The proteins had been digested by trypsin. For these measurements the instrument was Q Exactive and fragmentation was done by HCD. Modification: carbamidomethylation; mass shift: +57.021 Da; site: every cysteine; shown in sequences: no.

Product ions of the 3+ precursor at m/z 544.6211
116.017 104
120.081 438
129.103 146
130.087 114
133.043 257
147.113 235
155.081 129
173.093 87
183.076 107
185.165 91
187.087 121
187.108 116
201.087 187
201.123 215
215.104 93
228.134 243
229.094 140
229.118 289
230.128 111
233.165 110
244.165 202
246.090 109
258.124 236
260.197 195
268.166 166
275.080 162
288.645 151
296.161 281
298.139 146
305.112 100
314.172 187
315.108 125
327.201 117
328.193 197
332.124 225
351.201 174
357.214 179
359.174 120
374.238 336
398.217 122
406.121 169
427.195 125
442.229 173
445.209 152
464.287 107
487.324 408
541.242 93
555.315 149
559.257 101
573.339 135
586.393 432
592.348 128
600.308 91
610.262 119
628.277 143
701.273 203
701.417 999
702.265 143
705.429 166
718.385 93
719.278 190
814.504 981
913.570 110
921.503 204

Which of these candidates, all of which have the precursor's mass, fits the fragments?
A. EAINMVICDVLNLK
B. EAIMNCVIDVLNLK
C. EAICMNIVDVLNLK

B

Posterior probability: 0.99
Interpreted peaks: 129.103 (y1-H2O) | 130.087 (y1-NH3) | 133.043 (imm. C(cam)) | 147.113 (y1) | 173.093 (a2) | 183.076 (b2-H2O) | 187.108 (internal-DV-CO) | 201.087 (b2) | 201.123 (internal-ID-CO) | 215.104 (internal-DV) | 228.134 (internal-LN) | 229.118 (internal-ID) | 244.165 (y4 2+) | 246.090 (internal-MN) | 260.197 (y2) | 275.080 (internal-NC) | 296.161 (b3-H2O) | 314.172 (b3) | 327.201 (internal-VLN) | 357.214 (y3-NH3) | 359.174 (internal-IMN) | 374.238 (y3) | 406.121 (internal-MNC) | 427.195 (b4-H2O) | 442.229 (internal-DVLN) | 445.209 (b4) | 487.324 (y4) | 541.242 (b5-H2O) | 559.257 (b5) | 586.393 (y5) | 701.273 (b6-H2O) | 701.417 (y6) | 702.265 (b6-NH3) | 719.278 (b6) | 814.504 (y7) | 913.570 (y8)
Likely also present: AWIQTLSELQAFVK (3+), giving 258.124 (b2) | 464.287 (y4) | 592.348 (y5) | 705.429 (y6) | 921.503 (y8)